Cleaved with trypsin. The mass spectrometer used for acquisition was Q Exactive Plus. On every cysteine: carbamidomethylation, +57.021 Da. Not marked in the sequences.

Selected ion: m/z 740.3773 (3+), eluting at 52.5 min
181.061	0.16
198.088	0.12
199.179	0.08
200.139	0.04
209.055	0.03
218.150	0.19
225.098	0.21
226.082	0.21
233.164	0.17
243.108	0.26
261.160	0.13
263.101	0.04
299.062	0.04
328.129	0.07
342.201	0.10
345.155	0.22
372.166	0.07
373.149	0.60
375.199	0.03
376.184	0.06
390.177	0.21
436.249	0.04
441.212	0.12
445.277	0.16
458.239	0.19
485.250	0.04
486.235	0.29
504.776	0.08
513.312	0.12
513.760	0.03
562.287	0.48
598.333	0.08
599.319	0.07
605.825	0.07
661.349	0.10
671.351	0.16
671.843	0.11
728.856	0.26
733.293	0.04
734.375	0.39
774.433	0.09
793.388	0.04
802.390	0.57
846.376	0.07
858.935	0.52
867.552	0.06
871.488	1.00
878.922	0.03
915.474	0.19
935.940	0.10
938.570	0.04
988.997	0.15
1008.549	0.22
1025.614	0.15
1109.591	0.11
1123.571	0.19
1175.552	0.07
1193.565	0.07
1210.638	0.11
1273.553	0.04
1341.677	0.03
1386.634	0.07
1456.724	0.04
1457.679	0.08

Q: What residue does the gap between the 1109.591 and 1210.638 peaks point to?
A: Gap: 101.047 | Match: threonine (T) | Residue mass: 101.048

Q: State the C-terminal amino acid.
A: Lysine, written K.

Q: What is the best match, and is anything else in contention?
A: {"QNFLLFDMTTHPLTDNLAK": "almost certain, 99%"}

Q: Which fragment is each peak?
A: 218.15 -> y2; 445.28 -> y4; 661.35 -> y6; 774.43 -> y7; 871.49 -> y8; 436.25 -> y8(2+); 1008.55 -> y9; 504.78 -> y9(2+); 1109.59 -> y10; 1210.64 -> y11; 605.83 -> y11(2+); 1341.68 -> y12; 671.35 -> y12(2+); 728.86 -> y13(2+); 802.39 -> y14(2+); 858.94 -> y15(2+); 915.47 -> y16(2+); 989.00 -> y17(2+); 243.11 -> b2; 390.18 -> b3; 200.14 -> y2-H2O; 793.39 -> y14-H2O(2+); 225.10 -> b2-H2O; 226.08 -> b2-NH3; 372.17 -> b3-H2O; 373.15 -> b3-NH3; 485.25 -> b4-H2O; 486.24 -> b4-NH3; 598.33 -> b5-H2O; 599.32 -> b5-NH3; 1193.57 -> b10-H2O; 878.92 -> b15-H2O(2+); 935.94 -> b16-H2O(2+); 734.38 -> precursor-H2O(3+); 233.16 -> internal-FL-CO; 261.16 -> internal-FL; 263.10 -> internal-FD; 375.20 -> internal-NFL; 376.18 -> internal-LFD
Apparently also in the isolation window: LDLISAQLLPQIR/2 at m/z 740.45, with 342.20 -> b3; 513.31 -> y4; 938.57 -> y8; 1025.61 -> y9